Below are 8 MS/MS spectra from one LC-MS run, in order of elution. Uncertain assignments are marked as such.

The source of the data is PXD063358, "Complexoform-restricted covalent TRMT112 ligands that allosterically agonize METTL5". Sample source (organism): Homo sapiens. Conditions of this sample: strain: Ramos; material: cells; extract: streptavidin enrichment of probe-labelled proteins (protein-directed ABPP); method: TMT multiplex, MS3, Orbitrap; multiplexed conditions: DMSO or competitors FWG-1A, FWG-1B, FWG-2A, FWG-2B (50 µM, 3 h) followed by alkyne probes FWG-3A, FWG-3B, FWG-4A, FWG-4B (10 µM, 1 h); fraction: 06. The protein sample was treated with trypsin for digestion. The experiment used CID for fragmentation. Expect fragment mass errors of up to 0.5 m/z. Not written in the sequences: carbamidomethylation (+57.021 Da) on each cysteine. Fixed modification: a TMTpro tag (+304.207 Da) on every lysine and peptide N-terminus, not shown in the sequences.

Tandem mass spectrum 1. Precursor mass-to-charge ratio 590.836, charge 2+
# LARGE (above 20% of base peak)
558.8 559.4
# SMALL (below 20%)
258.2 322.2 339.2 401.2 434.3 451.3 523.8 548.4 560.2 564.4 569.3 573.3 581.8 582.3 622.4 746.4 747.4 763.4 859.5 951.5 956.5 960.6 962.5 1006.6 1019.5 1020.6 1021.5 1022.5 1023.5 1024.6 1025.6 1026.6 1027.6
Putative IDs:
1. AQILEM[+15.9949]R 65%
2. AQLLEM[+15.9949]R 25%
The I/L forms fit the peaks equally well.
Observed mass: 1179.657 Da
What each peak is, taking the likeliest candidate:
1006.6	b6
581.8	precursor-18^2+
339.2	y5^2+
859.5	b5

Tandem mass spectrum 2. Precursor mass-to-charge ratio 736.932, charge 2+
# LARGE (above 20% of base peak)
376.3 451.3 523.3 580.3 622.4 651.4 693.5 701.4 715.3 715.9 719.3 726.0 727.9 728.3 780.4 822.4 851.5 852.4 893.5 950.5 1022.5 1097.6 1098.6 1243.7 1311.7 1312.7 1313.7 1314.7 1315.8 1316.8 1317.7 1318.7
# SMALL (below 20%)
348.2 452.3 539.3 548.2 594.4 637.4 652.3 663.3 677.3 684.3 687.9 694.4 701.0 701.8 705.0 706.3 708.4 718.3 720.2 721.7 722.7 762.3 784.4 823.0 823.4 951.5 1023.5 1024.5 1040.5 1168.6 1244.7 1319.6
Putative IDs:
1. AFAGELEK 99%
Organism: Homo sapiens | Observed mass: 1471.849 Da | Order taken from the database: none
What each peak is:
651.4	b4
451.3	y1
1022.5	b7
1097.6	y7
822.4	y4
523.3	b2
376.3	b1
950.5	y6
780.4	b5
727.9	precursor-18^2+
693.5	y3
893.5	b6
580.3	y2
1098.6	y7 13C
951.5	y6 13C
594.4	b3
452.3	y1 13C
348.2	a1
1023.5	b7 13C
694.4	y3 13C
762.3	b5-18
652.3	b4 13C

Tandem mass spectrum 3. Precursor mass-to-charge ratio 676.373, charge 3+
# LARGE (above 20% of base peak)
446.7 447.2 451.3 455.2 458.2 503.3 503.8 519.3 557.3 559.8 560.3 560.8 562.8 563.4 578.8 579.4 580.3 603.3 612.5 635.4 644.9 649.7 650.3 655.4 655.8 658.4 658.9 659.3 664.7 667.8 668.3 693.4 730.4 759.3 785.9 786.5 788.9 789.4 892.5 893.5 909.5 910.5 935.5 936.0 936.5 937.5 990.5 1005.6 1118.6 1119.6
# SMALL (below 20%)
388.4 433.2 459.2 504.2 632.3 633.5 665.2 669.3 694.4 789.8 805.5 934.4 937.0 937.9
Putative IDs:
1. ECGQLLISENQK 99%
Organism: Homo sapiens | Observed mass: 2026.097 Da | Order taken from the database: E1-L5
What each peak is:
451.3	y1
559.8	b7^2+
579.4	y2
789.4	b11^2+
503.3	b6^2+
693.4	y3
1118.6	b7
892.5	b5
909.5	y5
667.8	b9^2+
580.3	y2 13C
603.3	b8^2+
893.5	b5 13C
1005.6	b6
910.5	y5 13C
658.9	b9-18^2+
694.4	y3 13C
805.5	y4-17

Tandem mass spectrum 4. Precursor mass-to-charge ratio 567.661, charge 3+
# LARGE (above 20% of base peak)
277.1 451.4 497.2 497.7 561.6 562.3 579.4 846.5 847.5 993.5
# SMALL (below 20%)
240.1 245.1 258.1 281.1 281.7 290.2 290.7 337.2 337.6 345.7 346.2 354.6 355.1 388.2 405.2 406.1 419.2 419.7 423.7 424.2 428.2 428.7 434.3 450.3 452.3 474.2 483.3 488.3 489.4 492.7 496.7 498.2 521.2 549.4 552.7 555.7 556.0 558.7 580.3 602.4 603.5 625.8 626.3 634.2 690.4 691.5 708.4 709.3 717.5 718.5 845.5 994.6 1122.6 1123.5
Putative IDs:
1. AIIDEFEQK 99%
Organism: Homo sapiens | Observed mass: 1699.961 Da | Order taken from the database: A1-I2
What each peak is:
451.4	y1
846.5	b5
497.2	b6^2+
579.4	y2
993.5	b6
847.5	b5 13C
290.2	y2^2+
602.4	b3
708.4	y3
1122.6	b7
423.7	b5^2+
717.5	b4
625.8	b8^2+
452.3	y1 13C
354.6	y3^2+
434.3	y1-17
428.2	y4^2+
580.3	y2 13C
994.6	b6 13C
489.4	b2
1123.5	b7 13C
690.4	y3-18
709.3	y3 13C
718.5	b4 13C
492.7	y5^2+
603.5	b3 13C

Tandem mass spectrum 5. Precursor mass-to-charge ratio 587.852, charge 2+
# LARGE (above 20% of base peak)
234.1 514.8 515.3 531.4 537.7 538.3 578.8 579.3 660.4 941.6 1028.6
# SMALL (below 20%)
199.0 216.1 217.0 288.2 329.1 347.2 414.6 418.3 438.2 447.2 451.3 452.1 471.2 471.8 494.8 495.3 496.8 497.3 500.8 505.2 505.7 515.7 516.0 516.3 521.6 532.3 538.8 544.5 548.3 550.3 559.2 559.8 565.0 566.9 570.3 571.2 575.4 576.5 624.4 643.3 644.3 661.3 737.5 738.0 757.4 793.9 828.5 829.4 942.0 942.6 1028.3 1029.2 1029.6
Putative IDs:
1. LLEPALSQ 99%
Organism: Homo sapiens | Observed mass: 1173.689 Da | Order taken from the database: L1-L2, P4-A5
What each peak is:
941.6	b6
660.4	b3
515.3	y5
578.8	precursor-18^2+
1028.6	b7
234.1	y2
531.4	b2
828.5	b5
644.3	y6
661.3	b3 13C
347.2	y3
497.3	y5-18
829.4	b5 13C
532.3	b2 13C
329.1	y3-18
216.1	y2-18

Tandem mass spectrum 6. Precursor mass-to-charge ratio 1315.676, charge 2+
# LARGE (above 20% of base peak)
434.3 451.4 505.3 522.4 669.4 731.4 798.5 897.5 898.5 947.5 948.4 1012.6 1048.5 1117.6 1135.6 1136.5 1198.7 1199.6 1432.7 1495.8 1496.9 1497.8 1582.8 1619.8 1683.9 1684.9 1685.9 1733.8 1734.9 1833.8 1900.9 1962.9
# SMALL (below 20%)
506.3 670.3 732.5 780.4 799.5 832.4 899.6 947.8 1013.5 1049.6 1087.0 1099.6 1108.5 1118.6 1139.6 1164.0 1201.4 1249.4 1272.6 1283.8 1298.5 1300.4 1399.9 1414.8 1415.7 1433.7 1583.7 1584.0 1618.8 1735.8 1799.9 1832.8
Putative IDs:
1. EAPETDTSPSLWDVEFAK 99%
Organism: Homo sapiens | Observed mass: 2629.337 Da | Order taken from the database: P3-E4, P9-L11
What each peak is:
947.5	b6
1135.6	b8
897.5	y5
1495.8	y10
669.4	y3
1683.9	y12
1136.5	b8 13C
451.4	y1
522.4	y2
1012.6	y6
1198.7	y7
898.5	y5 13C
1733.8	b13
434.3	b1
798.5	y4
505.3	b2
1833.8	b14 13C
1582.8	y11
1048.5	b7
1117.6	b8-18
1432.7	b11
731.4	b4
1013.5	y6 13C
1832.8	b14
1049.6	b7 13C
1118.6	b8-18 13C
799.5	y4 13C
1433.7	b11 13C
670.3	y3 13C
832.4	b5
1583.7	y11 13C
1414.8	b11-18
1415.7	b11-18 13C
1618.8	b12
732.5	b4 13C
780.4	y4-18
506.3	b2 13C

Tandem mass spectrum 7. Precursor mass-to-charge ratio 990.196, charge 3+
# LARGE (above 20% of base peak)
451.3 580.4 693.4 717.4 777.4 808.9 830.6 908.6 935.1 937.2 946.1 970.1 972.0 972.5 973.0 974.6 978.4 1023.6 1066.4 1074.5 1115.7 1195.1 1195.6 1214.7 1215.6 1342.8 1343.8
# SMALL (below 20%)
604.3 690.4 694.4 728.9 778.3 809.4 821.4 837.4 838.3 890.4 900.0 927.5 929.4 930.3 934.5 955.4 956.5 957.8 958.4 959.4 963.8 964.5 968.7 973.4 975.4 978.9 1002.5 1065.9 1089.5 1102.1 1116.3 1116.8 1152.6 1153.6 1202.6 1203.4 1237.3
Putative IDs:
1. AVELLGDIVQNCSLEDSQIEK 99%
Organism: Homo sapiens | Observed mass: 2967.566 Da | Order taken from the database: A1-E3, G6-I8, S13-L14
What each peak is:
1195.1	b19^2+
580.4	y2
1214.7	b9
451.3	y1
693.4	y3
1023.6	y6
1115.7	b8
1342.8	b10
1215.6	b9 13C
830.6	b5
808.9	b12^2+
908.6	y5
717.4	b4
1074.5	b17^2+
974.6	a7
1343.8	b10 13C
1152.6	y7
821.4	y4
728.9	b11^2+
900.0	b14-18^2+
604.3	b3
1153.6	y7 13C
927.5	y13^2+
694.4	y3 13C

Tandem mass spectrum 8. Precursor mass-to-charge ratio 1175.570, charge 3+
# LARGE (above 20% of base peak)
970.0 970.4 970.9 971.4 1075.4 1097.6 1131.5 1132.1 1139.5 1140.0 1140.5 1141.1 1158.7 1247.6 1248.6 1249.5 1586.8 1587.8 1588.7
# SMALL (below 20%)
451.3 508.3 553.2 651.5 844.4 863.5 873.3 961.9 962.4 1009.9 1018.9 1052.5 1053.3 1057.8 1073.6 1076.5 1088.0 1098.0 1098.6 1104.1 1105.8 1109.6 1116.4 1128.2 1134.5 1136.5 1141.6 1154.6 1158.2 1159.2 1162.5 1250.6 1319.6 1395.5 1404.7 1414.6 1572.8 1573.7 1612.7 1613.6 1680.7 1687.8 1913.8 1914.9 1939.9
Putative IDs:
1. TFFGDDFIPNDILIGCEEEEQENGK 90%
Organism: Homo sapiens | Observed mass: 3523.688 Da | Order taken from the database: T1-F2, F3-F7, P9-L13, G15-C16, E17-N23
What each peak is:
1248.6	y8-18
1247.6	b8
1249.5	y8-18 13C
1140.0	y17^2+
451.3	y1
1612.7	y11
1134.5	b7
553.2	b2
1395.5	y9
508.3	y2
863.5	y12^2+
1116.4	b7-18